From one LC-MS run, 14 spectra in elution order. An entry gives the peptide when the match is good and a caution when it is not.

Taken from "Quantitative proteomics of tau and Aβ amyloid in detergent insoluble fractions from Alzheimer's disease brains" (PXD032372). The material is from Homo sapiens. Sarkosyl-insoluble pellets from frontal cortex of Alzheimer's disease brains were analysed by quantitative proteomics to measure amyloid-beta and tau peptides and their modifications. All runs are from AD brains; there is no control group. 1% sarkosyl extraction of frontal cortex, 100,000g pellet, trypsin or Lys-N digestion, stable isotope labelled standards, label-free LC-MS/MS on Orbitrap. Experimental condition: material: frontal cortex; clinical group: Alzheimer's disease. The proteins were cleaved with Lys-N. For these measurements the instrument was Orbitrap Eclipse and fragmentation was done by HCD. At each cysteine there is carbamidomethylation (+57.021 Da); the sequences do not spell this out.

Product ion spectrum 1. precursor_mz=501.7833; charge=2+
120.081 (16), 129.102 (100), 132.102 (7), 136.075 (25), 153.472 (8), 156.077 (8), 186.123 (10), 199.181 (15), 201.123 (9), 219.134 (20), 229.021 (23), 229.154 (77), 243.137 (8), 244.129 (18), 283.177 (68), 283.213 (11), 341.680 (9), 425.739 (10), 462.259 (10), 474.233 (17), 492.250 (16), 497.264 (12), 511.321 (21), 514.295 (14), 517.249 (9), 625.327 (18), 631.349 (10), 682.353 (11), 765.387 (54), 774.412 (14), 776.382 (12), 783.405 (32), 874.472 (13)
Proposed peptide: KDFTPGKPL
Certainty: 95%
Chemical formula: C47H75N11O13
Calculated mass: 1001.5546 Da
Protein's organism: Homo sapiens
Identified fragments:
120.081 16 immonium F
129.102 100 ?
132.102 7 y1
136.075 25 ?
153.472 8 ?
156.077 8 ?
186.123 10 ?
199.181 15 ?
201.123 9 ?
219.134 20 ?
229.021 23 ?
229.154 77 y2
243.137 8 ?
244.129 18 b2
283.177 68 internal PGK
283.213 11 ?
341.680 9 ?
425.739 10 ?
462.259 10 ?
474.233 17 b4-H2O
492.250 16 b4
497.264 12 ?
511.321 21 y5
514.295 14 ?
517.249 9 ?
625.327 18 ?
631.349 10 ?
682.353 11 ?
765.387 54 ?
774.412 14 b7
776.382 12 ?
783.405 32 ?
874.472 13 y8

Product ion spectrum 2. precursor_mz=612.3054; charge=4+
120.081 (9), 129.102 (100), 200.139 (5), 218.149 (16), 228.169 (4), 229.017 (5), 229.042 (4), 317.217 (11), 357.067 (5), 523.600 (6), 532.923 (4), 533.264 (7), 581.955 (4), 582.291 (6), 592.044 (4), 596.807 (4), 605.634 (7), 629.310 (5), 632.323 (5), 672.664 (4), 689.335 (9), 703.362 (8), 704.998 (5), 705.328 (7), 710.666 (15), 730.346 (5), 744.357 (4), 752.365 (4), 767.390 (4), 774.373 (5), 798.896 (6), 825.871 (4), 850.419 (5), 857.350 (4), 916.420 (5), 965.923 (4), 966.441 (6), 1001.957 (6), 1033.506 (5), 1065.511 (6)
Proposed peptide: KAVTQKGNAM[+15.9949]VEEGHFAAEDVKA
Certainty: 90%
Chemical formula: C104H168N30O36S
Calculated mass: 2445.1958 Da
Protein's organism: Homo sapiens
Identified fragments:
120.081 9 immonium F
129.102 100 ?
200.139 5 b2
218.149 16 y2
228.169 4 ?
229.017 5 ?
229.042 4 ?
317.217 11 y3
357.067 5 ?
523.600 6 ?
532.923 4 b15^3+
533.264 7 ?
581.955 4 b16^3+
582.291 6 b16^3+ iso1
592.044 4 ?
596.807 4 ?
605.634 7 b17^3+
629.310 5 b18^3+
632.323 5 y6
672.664 4 ?
689.335 9 ?
703.362 8 y7
704.998 5 ?
705.328 7 ?
710.666 15 b20^3+
730.346 5 ?
744.357 4 ?
752.365 4 ?
767.390 4 ?
774.373 5 ?
798.896 6 b15^2+
825.871 4 ?
850.419 5 y8
857.350 4 ?
916.420 5 ?
965.923 4 ?
966.441 6 ?
1001.957 6 ?
1033.506 5 ?
1065.511 6 b20^2+

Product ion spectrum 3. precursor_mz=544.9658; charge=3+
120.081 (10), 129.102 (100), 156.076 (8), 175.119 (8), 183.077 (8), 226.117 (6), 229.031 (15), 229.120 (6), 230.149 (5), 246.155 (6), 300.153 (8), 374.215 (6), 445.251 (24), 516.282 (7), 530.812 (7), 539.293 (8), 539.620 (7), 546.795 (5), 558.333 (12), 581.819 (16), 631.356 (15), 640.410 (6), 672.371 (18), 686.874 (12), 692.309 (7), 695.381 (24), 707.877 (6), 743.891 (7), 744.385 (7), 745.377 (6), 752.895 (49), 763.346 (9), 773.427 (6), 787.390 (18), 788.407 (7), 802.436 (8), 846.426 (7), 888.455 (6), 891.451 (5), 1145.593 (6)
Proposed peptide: KDQVANSAFVERLR
Certainty: 90%
Chemical formula: C70H117N23O22
Calculated mass: 1631.8744 Da
Protein's organism: Homo sapiens
Identified fragments:
120.081 10 immonium F
129.102 100 ?
156.076 8 ?
175.119 8 y1
183.077 8 ?
226.117 6 b2-H2O
229.031 15 ?
229.120 6 ?
230.149 5 ?
246.155 6 ?
300.153 8 ?
374.215 6 ?
445.251 24 ?
516.282 7 ?
530.812 7 ?
539.293 8 parent-NH3^3+
539.620 7 ?
546.795 5 ?
558.333 12 ?
581.819 16 y10^2+
631.356 15 y11^2+
640.410 6 ?
672.371 18 ?
686.874 12 y12-NH3^2+
692.309 7 ?
695.381 24 y12^2+
707.877 6 ?
743.891 7 y13-H2O^2+
744.385 7 y13-NH3^2+
745.377 6 ?
752.895 49 y13^2+
763.346 9 ?
773.427 6 ?
787.390 18 ?
788.407 7 ?
802.436 8 ?
846.426 7 ?
888.455 6 ?
891.451 5 ?
1145.593 6 y10-NH3

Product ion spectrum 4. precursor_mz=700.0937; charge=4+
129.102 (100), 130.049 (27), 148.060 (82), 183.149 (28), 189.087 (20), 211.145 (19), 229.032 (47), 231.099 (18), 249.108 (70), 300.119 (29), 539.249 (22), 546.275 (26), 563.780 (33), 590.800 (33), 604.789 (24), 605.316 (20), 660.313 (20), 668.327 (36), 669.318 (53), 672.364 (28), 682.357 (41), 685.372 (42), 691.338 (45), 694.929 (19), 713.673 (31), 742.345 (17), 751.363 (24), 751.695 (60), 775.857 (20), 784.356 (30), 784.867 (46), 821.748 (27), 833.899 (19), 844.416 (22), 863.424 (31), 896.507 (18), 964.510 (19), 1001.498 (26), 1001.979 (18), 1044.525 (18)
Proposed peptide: KM[+15.9949]ETKTESSGIETEPTVHHLPLSTE
Certainty: 90%
Chemical formula: C118H193N31O45S
Calculated mass: 2796.3488 Da
Protein's organism: Homo sapiens
Identified fragments:
129.102 100 ?
130.049 27 y1-H2O
148.060 82 y1
183.149 28 ?
189.087 20 ?
211.145 19 ?
229.032 47 ?
231.099 18 y2-H2O
249.108 70 y2
300.119 29 ?
539.249 22 b10-H2O^2+
546.275 26 y5
563.780 33 ?
590.800 33 ?
604.789 24 b11^2+
605.316 20 ?
660.313 20 b12-H2O^2+
668.327 36 ?
669.318 53 b12^2+
672.364 28 ?
682.357 41 ?
685.372 42 internal PTVHHL
691.338 45 ?
694.929 19 ?
713.673 31 b19^3+
742.345 17 ?
751.363 24 b20^3+
751.695 60 b20^3+ iso1
775.857 20 b14-NH3^2+
784.356 30 b14^2+
784.867 46 ?
821.748 27 ?
833.899 19 ?
844.416 22 ?
863.424 31 ?
896.507 18 ?
964.510 19 ?
1001.498 26 ?
1001.979 18 ?
1044.525 18 ?

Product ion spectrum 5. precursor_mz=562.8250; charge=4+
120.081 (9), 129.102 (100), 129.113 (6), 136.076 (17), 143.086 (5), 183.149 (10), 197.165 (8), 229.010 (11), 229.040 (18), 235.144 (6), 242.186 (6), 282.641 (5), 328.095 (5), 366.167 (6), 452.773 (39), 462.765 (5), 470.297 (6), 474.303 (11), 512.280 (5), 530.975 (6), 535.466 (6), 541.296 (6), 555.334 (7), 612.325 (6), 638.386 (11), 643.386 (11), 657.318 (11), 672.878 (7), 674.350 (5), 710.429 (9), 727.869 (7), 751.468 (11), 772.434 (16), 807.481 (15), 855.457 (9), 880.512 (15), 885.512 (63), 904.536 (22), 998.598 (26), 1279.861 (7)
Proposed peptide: KVVYPSKADLATAPPHVTVVR
Certainty: 60%
Identified fragments:
120.081 9 ?
129.102 100 ?
129.113 6 immonium R
136.076 17 immonium Y
143.086 5 ?
183.149 10 ?
197.165 8 ?
229.010 11 ?
229.040 18 ?
235.144 6 ?
242.186 6 ?
282.641 5 ?
328.095 5 ?
366.167 6 ?
452.773 39 y8^2+
462.765 5 ?
470.297 6 ?
474.303 11 y4
512.280 5 ?
530.975 6 ?
535.466 6 ?
541.296 6 ?
555.334 7 ?
612.325 6 ?
638.386 11 ?
643.386 11 ?
657.318 11 ?
672.878 7 b13^2+
674.350 5 ?
710.429 9 y6
727.869 7 ?
751.468 11 ?
772.434 16 ?
807.481 15 y7
855.457 9 ?
880.512 15 ?
885.512 63 ?
904.536 22 y8
998.598 26 ?
1279.861 7 ?
Likely also present: KEVLPALENN, 2+, precursor 563.81. Ions: 470.297: b4, 638.386: b6, 657.318: y6, 751.468: b7, 880.512: b8

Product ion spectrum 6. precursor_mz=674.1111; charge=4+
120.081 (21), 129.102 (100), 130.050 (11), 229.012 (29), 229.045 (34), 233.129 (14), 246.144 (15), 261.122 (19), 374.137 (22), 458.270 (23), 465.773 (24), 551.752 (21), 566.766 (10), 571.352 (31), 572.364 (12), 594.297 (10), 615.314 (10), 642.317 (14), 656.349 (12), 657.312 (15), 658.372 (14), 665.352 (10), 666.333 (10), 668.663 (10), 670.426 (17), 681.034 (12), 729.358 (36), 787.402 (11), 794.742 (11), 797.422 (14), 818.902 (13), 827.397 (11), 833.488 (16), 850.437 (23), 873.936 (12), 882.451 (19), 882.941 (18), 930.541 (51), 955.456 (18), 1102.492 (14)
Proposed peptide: KKM[+15.9949]NLGVGAYRDDNGKPYVLPSVR
Certainty: 90%
Chemical formula: C118H193N35O35S
Calculated mass: 2692.4119 Da
Protein's organism: Homo sapiens
Identified fragments:
120.081 21 ?
129.102 100 b2^2+
130.050 11 ?
229.012 29 ?
229.045 34 ?
233.129 14 ?
246.144 15 ?
261.122 19 ?
374.137 22 ?
458.270 23 y4
465.773 24 y8^2+
551.752 21 ?
566.766 10 ?
571.352 31 y5
572.364 12 ?
594.297 10 ?
615.314 10 ?
642.317 14 ?
656.349 12 ?
657.312 15 ?
658.372 14 ?
665.352 10 ?
666.333 10 ?
668.663 10 ?
670.426 17 y6
681.034 12 ?
729.358 36 ?
787.402 11 ?
794.742 11 ?
797.422 14 ?
818.902 13 ?
827.397 11 ?
833.488 16 y7
850.437 23 ?
873.936 12 b16-NH3^2+
882.451 19 b16^2+
882.941 18 ?
930.541 51 y8
955.456 18 ?
1102.492 14 ?
Likely also present: KPM[+15.9949]EINPEM[+15.9949]LN, 2+, precursor 674.32. Ions: 246.144: y2, 615.314: b5, 729.358: b6, 955.456: b8, 1102.492: b9

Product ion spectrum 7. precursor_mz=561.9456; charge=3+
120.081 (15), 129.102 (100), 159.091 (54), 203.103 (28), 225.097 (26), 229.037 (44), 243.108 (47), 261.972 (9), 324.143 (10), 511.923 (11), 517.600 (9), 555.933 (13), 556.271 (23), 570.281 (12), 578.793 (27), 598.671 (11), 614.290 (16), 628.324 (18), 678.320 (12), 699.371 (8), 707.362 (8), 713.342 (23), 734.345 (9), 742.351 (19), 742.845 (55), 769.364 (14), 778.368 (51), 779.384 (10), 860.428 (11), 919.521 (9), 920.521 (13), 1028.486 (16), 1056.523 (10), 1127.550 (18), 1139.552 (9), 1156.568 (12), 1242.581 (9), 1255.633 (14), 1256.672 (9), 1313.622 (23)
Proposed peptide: KAEWRAVGEEVWHS
Certainty: 90%
Chemical formula: C76H110N22O22
Calculated mass: 1682.8165 Da
Protein's organism: Homo sapiens
Identified fragments:
120.081 15 ?
129.102 100 ?
159.091 54 immonium W
203.103 28 ?
225.097 26 y2-H2O
229.037 44 ?
243.108 47 y2
261.972 9 ?
324.143 10 internal WH
511.923 11 ?
517.600 9 ?
555.933 13 parent-H2O^3+
556.271 23 parent-NH3^3+
570.281 12 b10-NH3^2+
578.793 27 b10^2+
598.671 11 ?
614.290 16 ?
628.324 18 b11^2+
678.320 12 y11^2+
699.371 8 ?
707.362 8 ?
713.342 23 ?
734.345 9 y12-NH3^2+
742.351 19 ?
742.845 55 y12^2+
769.364 14 y13-H2O^2+
778.368 51 y13^2+
779.384 10 ?
860.428 11 ?
919.521 9 ?
920.521 13 ?
1028.486 16 ?
1056.523 10 ?
1127.550 18 ?
1139.552 9 b10-NH3
1156.568 12 b10
1242.581 9 ?
1255.633 14 b11
1256.672 9 ?
1313.622 23 ?

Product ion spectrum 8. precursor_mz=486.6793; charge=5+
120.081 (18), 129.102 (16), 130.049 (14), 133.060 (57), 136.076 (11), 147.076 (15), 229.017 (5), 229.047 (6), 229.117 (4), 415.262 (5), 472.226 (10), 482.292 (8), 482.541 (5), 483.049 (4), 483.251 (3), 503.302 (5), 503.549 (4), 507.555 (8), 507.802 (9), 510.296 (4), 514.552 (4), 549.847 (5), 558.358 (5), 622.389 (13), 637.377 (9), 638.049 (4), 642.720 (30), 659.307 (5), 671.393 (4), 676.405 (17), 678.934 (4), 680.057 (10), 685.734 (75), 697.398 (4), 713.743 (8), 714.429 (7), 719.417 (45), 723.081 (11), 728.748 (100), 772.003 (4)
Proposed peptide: KTRIIPRHLQLAIRNDEELN
Certainty: 90%
Chemical formula: C105H181N35O31
Calculated mass: 2428.3663 Da
Identified fragments:
120.081 18 ?
129.102 16 ?
130.049 14 ?
133.060 57 y1
136.076 11 ?
147.076 15 ?
229.017 5 ?
229.047 6 ?
229.117 4 y2-NH3
415.262 5 b10^3+
472.226 10 ?
482.292 8 ?
482.541 5 ?
483.049 4 ?
483.251 3 ?
503.302 5 ?
503.549 4 ?
507.555 8 ?
507.802 9 ?
510.296 4 ?
514.552 4 ?
549.847 5 b9-NH3^2+
558.358 5 b9^2+
622.389 13 b10^2+
637.377 9 ?
638.049 4 ?
642.720 30 b16^3+
659.307 5 ?
671.393 4 ?
676.405 17 ?
678.934 4 b11^2+
680.057 10 ?
685.734 75 b17^3+
697.398 4 ?
713.743 8 ?
714.429 7 ?
719.417 45 ?
723.081 11 ?
728.748 100 b18^3+
772.003 4 ?

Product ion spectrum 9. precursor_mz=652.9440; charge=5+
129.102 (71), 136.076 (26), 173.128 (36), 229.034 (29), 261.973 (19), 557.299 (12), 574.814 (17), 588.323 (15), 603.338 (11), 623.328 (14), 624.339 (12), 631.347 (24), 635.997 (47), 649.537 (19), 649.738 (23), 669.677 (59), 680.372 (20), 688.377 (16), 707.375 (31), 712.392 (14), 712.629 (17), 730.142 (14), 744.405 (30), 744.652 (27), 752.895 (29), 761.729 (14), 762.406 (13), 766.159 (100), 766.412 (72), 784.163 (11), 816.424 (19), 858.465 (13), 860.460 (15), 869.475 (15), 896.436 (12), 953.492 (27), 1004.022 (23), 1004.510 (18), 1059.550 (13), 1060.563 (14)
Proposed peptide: KETQKSIYYITGESKEQVANSAFVERVR
Certainty: 90%
Chemical formula: C143H230N40O47
Calculated mass: 3259.6837 Da
Protein's organism: Homo sapiens
Identified fragments:
129.102 71 ?
136.076 26 immonium Y
173.128 36 ?
229.034 29 ?
261.973 19 ?
557.299 12 ?
574.814 17 y10^2+
588.323 15 ?
603.338 11 ?
623.328 14 ?
624.339 12 y11^2+
631.347 24 ?
635.997 47 y17^3+
649.537 19 parent-NH3^5+
649.738 23 parent-NH3^5+ iso1
669.677 59 y18^3+
680.372 20 ?
688.377 16 y12^2+
707.375 31 y19^3+
712.392 14 ?
712.629 17 ?
730.142 14 ?
744.405 30 ?
744.652 27 ?
752.895 29 y13^2+
761.729 14 y20^3+
762.406 13 ?
766.159 100 ?
766.412 72 ?
784.163 11 ?
816.424 19 ?
858.465 13 ?
860.460 15 y15^2+
869.475 15 ?
896.436 12 ?
953.492 27 y17^2+
1004.022 23 y18^2+
1004.510 18 ?
1059.550 13 ?
1060.563 14 y19^2+

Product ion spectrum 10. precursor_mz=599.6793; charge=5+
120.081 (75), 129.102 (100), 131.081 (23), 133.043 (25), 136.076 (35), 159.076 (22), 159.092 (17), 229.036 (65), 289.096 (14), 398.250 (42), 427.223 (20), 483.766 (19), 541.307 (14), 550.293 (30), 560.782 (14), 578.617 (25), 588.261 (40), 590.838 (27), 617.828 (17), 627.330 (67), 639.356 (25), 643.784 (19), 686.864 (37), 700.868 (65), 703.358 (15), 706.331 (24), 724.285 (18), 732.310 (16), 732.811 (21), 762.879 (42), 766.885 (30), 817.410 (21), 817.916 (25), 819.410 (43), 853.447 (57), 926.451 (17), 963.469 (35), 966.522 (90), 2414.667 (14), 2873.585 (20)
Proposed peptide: KGSCFHRIIPGFMCQGGDFTRHNGTGG
Certainty: 60%
Identified fragments:
120.081 75 immonium F
129.102 100 ?
131.081 23 ?
133.043 25 immonium C(cam)
136.076 35 ?
159.076 22 ?
159.092 17 ?
229.036 65 ?
289.096 14 ?
398.250 42 ?
427.223 20 ?
483.766 19 ?
541.307 14 ?
550.293 30 b9^2+
560.782 14 ?
578.617 25 ?
588.261 40 y12^2+
590.838 27 ?
617.828 17 ?
627.330 67 b11^2+
639.356 25 ?
643.784 19 y13-NH3^2+
686.864 37 ?
700.868 65 b12^2+
703.358 15 ?
706.331 24 ?
724.285 18 ?
732.310 16 y14^2+
732.811 21 y14^2+ iso1
762.879 42 ?
766.885 30 ?
817.410 21 ?
817.916 25 ?
819.410 43 ?
853.447 57 ?
926.451 17 ?
963.469 35 ?
966.522 90 ?
2414.667 14 ?
2873.585 20 ?

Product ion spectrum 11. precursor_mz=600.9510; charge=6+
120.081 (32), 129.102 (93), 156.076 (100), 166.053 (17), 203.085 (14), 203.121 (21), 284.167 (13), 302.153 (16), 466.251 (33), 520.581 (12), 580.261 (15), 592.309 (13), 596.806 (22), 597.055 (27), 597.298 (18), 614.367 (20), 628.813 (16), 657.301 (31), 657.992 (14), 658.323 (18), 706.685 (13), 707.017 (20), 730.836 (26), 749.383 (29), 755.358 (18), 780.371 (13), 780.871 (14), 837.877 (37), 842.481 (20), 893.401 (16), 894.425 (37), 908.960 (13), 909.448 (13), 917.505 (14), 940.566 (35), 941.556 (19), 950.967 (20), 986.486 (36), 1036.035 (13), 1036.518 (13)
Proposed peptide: KAYHEQLSVAEITNACFEPANQMVKCDPRHG
Certainty: 60%
Identified fragments:
120.081 32 immonium F
129.102 93 ?
156.076 100 ?
166.053 17 ?
203.085 14 ?
203.121 21 ?
284.167 13 ?
302.153 16 ?
466.251 33 y4
520.581 12 ?
580.261 15 ?
592.309 13 ?
596.806 22 ?
597.055 27 ?
597.298 18 ?
614.367 20 ?
628.813 16 b11^2+
657.301 31 ?
657.992 14 ?
658.323 18 ?
706.685 13 ?
707.017 20 ?
730.836 26 ?
749.383 29 ?
755.358 18 y13^2+
780.371 13 ?
780.871 14 ?
837.877 37 ?
842.481 20 ?
893.401 16 y15^2+
894.425 37 ?
908.960 13 ?
909.448 13 ?
917.505 14 ?
940.566 35 ?
941.556 19 ?
950.967 20 ?
986.486 36 ?
1036.035 13 ?
1036.518 13 ?

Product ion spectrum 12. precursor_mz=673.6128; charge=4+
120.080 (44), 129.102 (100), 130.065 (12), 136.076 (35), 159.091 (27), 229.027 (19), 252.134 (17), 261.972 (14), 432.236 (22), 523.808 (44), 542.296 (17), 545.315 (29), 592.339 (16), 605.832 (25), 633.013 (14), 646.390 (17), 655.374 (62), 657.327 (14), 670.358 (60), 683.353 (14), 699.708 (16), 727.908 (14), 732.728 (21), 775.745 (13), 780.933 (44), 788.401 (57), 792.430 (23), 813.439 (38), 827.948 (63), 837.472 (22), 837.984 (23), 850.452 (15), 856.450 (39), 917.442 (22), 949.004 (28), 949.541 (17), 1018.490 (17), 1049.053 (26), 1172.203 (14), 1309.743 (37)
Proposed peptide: KIVHDYRQGIVPPGLTENELWRA
Certainty: 90%
Chemical formula: C122H191N35O34
Calculated mass: 2690.4293 Da
Protein's organism: Homo sapiens
Identified fragments:
120.080 44 ?
129.102 100 ?
130.065 12 ?
136.076 35 immonium Y
159.091 27 immonium W
229.027 19 ?
252.134 17 internal PPG
261.972 14 ?
432.236 22 y3
523.808 44 ?
542.296 17 ?
545.315 29 y4
592.339 16 b16^3+
605.832 25 b10^2+
633.013 14 ?
646.390 17 ?
655.374 62 b11^2+
657.327 14 y5-NH3
670.358 60 ?
683.353 14 y12-NH3^2+
699.708 16 ?
727.908 14 ?
732.728 21 ?
775.745 13 ?
780.933 44 b14^2+
788.401 57 y6
792.430 23 ?
813.439 38 ?
827.948 63 ?
837.472 22 b15^2+
837.984 23 ?
850.452 15 ?
856.450 39 ?
917.442 22 y7
949.004 28 ?
949.541 17 ?
1018.490 17 y8
1049.053 26 ?
1172.203 14 ?
1309.743 37 b11

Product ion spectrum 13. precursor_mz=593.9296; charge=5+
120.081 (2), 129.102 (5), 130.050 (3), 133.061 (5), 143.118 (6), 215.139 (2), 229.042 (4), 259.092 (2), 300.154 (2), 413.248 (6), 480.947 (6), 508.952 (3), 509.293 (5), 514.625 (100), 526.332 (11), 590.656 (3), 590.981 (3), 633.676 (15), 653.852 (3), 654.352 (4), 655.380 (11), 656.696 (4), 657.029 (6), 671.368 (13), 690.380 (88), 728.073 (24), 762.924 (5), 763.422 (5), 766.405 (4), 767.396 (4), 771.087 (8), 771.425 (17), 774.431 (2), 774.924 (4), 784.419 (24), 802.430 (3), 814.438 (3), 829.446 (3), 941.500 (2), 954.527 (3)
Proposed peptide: KNLGLEELGIELDPRGRIPVNTRFQT
Certainty: 90%
Chemical formula: C130H217N39O40
Calculated mass: 2964.6145 Da
Protein's organism: Homo sapiens
Identified fragments:
120.081 2 immonium F
129.102 5 ?
130.050 3 ?
133.061 5 ?
143.118 6 ?
215.139 2 ?
229.042 4 ?
259.092 2 internal EE
300.154 2 internal GLE
413.248 6 b4
480.947 6 ?
508.952 3 ?
509.293 5 ?
514.625 100 y13^3+
526.332 11 b5
590.656 3 y15^3+
590.981 3 ?
633.676 15 y16^3+
653.852 3 ?
654.352 4 ?
655.380 11 b6
656.696 4 ?
657.029 6 ?
671.368 13 y17^3+
690.380 88 y18^3+
728.073 24 y19^3+
762.924 5 y13-NH3^2+
763.422 5 y13-NH3^2+ iso1
766.405 4 b7-H2O
767.396 4 b7-NH3
771.087 8 y20^3+
771.425 17 y13^2+
774.431 2 ?
774.924 4 ?
784.419 24 b7
802.430 3 ?
814.438 3 ?
829.446 3 ?
941.500 2 y16-NH3^2+
954.527 3 b9

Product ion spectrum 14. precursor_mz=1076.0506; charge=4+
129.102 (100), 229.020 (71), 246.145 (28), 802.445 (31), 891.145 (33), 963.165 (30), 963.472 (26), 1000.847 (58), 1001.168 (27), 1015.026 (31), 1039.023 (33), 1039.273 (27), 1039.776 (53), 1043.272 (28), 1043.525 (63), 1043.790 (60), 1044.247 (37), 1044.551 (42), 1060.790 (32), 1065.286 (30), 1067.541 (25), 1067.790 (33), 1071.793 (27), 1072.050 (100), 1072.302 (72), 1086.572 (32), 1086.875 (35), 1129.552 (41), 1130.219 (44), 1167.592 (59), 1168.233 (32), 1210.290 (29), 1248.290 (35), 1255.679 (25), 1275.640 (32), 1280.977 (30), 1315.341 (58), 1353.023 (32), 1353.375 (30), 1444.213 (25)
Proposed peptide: KLVIIEGDLERTEERAELAESKCSELEEELKNVTNNL
Certainty: 60%
Identified fragments:
129.102 100 ?
229.020 71 ?
246.145 28 y2
802.445 31 y7
891.145 33 ?
963.165 30 ?
963.472 26 ?
1000.847 58 ?
1001.168 27 ?
1015.026 31 ?
1039.023 33 ?
1039.273 27 ?
1039.776 53 ?
1043.272 28 ?
1043.525 63 b27^3+
1043.790 60 ?
1044.247 37 ?
1044.551 42 y9
1060.790 32 ?
1065.286 30 ?
1067.541 25 ?
1067.790 33 ?
1071.793 27 parent-NH3^4+
1072.050 100 parent-NH3^4+ iso1
1072.302 72 parent-NH3^4+ iso2
1086.572 32 ?
1086.875 35 ?
1129.552 41 b29^3+
1130.219 44 ?
1167.592 59 ?
1168.233 32 ?
1210.290 29 ?
1248.290 35 ?
1255.679 25 b22^2+
1275.640 32 ?
1280.977 30 b33^3+
1315.341 58 ?
1353.023 32 ?
1353.375 30 ?
1444.213 25 ?